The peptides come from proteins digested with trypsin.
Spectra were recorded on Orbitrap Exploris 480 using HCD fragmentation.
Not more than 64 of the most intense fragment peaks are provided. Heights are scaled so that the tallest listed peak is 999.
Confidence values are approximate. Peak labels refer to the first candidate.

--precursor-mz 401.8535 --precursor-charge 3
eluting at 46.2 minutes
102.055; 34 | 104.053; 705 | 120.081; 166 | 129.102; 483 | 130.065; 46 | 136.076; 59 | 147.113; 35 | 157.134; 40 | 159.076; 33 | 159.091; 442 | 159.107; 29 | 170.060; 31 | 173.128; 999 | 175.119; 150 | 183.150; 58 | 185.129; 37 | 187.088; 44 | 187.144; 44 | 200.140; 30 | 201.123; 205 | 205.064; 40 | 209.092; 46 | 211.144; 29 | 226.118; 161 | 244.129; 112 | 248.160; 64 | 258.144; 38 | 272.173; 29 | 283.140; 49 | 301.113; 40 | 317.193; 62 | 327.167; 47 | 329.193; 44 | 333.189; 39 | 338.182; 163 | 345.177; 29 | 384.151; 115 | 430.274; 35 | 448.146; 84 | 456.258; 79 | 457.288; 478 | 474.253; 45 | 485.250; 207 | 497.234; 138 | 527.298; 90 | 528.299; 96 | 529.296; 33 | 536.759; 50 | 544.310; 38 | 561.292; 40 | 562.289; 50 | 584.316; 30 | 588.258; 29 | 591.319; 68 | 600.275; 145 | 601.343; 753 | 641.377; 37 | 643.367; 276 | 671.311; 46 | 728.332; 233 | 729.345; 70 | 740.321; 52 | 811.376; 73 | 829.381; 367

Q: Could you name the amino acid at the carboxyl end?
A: Residue: arginine (R).

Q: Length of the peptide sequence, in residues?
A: Residue count: 10.

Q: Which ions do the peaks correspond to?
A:
- 104.053: Imm-M
- 120.081: Imm-F
- 136.076: Imm-Y
- 175.119: y1
- 327.167: int. DKT-18
- 338.182: y2
- 345.177: int. DKT
- 485.250: y3
- 536.759: y9^2+
- 600.275: y4
- 671.311: y5
- 728.332: y6
- 811.376: y7-18
- 829.381: y7

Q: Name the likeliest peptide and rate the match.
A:
#1 MDKTGADFYR	99%

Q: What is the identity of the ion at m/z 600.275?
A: m/z 600.275 is assigned as y4, that is, the last 4 residues (DFYR), charge 1+.

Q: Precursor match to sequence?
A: m/z (calc) = 401.8536; error = -0.3 ppm.